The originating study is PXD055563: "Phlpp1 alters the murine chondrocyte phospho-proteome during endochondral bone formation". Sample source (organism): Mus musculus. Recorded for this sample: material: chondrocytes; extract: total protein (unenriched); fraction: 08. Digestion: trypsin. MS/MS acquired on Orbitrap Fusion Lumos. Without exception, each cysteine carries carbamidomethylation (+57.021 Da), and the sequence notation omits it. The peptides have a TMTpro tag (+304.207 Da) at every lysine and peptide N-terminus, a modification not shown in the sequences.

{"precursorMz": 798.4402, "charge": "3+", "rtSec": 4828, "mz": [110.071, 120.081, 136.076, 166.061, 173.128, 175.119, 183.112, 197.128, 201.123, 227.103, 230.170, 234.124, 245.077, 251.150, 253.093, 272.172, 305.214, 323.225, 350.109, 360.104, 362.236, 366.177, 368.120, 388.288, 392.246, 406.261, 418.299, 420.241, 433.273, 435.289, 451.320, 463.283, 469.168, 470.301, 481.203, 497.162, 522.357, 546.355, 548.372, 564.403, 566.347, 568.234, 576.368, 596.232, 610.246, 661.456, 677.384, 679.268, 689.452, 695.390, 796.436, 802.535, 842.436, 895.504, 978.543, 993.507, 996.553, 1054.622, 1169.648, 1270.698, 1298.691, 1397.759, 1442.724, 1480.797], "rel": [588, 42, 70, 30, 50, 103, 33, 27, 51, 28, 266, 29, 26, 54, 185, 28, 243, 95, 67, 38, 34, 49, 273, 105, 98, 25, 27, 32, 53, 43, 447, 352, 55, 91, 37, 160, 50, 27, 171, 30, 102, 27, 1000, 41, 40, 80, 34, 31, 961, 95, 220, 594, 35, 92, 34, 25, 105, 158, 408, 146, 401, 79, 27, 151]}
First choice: SALILHDDEVTVTEDK
Estimated probability: 0.99
Other possibilities: none in contention
Modifications: only the fixed ones
Elemental formula: C92[13C]14H175N21[15N]4O36
Mass error: +0.2 ppm
Backbone bonds with an ion: 15 of 15
From protein: Large ribosomal subunit protein P1 (Rplp1, P47955)
Residues: 12-27
Species: Mus musculus
Observed mass: 2392.299 Da
Peptide ends: one end was not made by the enzyme
Fragment assignments: 110.071 = imm H, 173.128 = int VT-28, 183.112 = int VT-18, 201.123 = int VT, 245.077 = int DE, 251.150 = int LH, 253.093 = int HD, 305.214 = intact tag, 360.104 = int DDE, 366.177 = int LHD, 368.120 = int HDD, 392.246 = b1, 435.289 = a2, 451.320 = y1, 463.283 = b2, 470.301 = b6(2+), 481.203 = int LHDD, 497.162 = int HDDE, 548.372 = a3, 566.347 = y2, 576.368 = b3, 661.456 = a4, 677.384 = y3-18, 689.452 = b4, 695.390 = y3, 796.436 = y4, 802.535 = b5, 895.504 = y5, 978.543 = y6-18, 996.553 = y6, 1054.622 = b7, 1169.648 = b8, 1270.698 = a9, 1298.691 = b9, 1397.759 = b10, 1480.797 = b11-18